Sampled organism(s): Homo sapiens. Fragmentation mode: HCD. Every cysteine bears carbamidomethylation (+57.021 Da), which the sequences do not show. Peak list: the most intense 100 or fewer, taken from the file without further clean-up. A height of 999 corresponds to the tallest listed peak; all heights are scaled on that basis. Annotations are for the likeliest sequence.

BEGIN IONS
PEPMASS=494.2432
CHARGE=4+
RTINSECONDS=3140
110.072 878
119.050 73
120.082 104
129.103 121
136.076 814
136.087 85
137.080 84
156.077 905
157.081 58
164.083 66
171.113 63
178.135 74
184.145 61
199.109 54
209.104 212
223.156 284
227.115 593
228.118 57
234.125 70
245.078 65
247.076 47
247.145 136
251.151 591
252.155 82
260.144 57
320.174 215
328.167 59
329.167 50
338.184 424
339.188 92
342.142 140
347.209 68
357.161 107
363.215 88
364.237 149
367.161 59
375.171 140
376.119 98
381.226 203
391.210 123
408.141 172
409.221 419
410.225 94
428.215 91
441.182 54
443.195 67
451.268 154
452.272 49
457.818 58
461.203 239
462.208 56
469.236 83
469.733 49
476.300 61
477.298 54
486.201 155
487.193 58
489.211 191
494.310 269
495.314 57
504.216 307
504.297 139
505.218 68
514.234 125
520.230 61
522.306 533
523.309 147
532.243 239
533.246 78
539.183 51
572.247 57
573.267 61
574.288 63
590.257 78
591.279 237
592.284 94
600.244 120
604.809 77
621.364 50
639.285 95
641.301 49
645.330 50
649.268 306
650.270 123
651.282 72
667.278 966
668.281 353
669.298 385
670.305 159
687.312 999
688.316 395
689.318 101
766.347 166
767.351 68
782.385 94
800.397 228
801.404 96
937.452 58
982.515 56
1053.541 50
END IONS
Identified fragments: 156.077 [y1 +H]; 227.115 [y2 +A]; 342.142 [y3 +D]; 489.211 [y4 +F]; 590.257 [y5 +T]; 687.312 [y6 +P]; 800.397 [y7 +L]; 937.452 [y8 +H]; 469.236 [y8++]; 604.809 [y11++ +ASL]; 260.144 [b2 +KM]; 375.171 [b3 +D]; 504.216 [b4 +E]; 667.278 [b5 +Y]; 766.347 [b6 +V]; 209.104 [y2-H2O]; 572.247 [y5-H2O]; 669.298 [y6-H2O]; 782.385 [y7-H2O]; 357.161 [b3-H2O]; 486.201 [b4-H2O]; 487.193 [b4-NH3]; 649.268 [b5-H2O]; 639.285 [a5]; 171.113 [internal-VA]; 199.109 [internal-PT]; 223.156 [internal-LH-CO]; 245.078 [internal-DE]; 247.076 [internal-MD]; 251.151 [internal-LH]; 320.174 [internal-SLH-H2O]; 338.184 [internal-SLH]; 364.237 [internal-LHL]; 376.119 [internal-MDE]; 408.141 [internal-DEY]; 409.221 [internal-ASLH]; 451.268 [internal-SLHL]; 461.203 [internal-PTFD]; 532.243 [internal-PTFDA]; 539.183 [internal-MDEY]; 110.072 [H immonium]; 120.082 [F immonium]; 136.076 [Y immonium]; 137.080 [Y immonium 13C]; 157.081 [y1 13C]; 228.118 [y2 13C]; 252.155 [internal-LH 13C]; 339.188 [internal-SLH 13C]; 410.225 [internal-ASLH 13C]; 452.272 [internal-SLHL 13C]; 462.208 [internal-PTFD 13C]; 469.733 [y8++ 13C]; 505.218 [b4 13C]; 533.246 [internal-PTFDA 13C]; 650.270 [b5-H2O 13C]; 668.281 [b5 13C]; 670.305 [y6-H2O 13C]; 688.316 [y6 13C]; 689.318 [y6 13C2]; 767.351 [b6 13C]; 801.404 [y7 13C]
Top hit: KMDEYVASLHLPTFDAH
Probability correct: 99%
Other candidates: nothing close
Chemical formula: C89H132N22O27S | Precursor mass error: +4.2 ppm | Intensity explained: 77% | Protein's organism: Homo sapiens